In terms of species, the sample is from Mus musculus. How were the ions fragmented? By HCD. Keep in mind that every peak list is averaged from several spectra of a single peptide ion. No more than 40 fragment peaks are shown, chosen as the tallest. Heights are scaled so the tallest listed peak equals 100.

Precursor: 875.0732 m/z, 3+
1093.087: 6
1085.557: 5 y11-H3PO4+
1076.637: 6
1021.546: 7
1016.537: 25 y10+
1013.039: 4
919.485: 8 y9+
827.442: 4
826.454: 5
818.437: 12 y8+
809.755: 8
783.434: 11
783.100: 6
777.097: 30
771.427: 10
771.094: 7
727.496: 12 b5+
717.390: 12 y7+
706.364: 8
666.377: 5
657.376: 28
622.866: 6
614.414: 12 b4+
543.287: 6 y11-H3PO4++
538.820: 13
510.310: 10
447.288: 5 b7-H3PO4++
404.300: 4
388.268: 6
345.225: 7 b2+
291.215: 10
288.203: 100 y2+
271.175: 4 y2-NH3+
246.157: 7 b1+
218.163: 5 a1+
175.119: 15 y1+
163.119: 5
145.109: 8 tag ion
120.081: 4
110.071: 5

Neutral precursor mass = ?
2622.198 Da, where the mass equals 3 times (m/z − 1.00728).

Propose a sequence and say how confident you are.
[iTRAQ4plex]-TVIRLPS[Phospho]GS[Phospho]GPAS[Phospho]PTTGSAVDIR [99%]

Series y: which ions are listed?
y1, y2, y7, y8, y9 and y10.

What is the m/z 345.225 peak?
The peak at m/z 345.225 comes from b2+, that is, the first 2 residues (TV), charge 1+.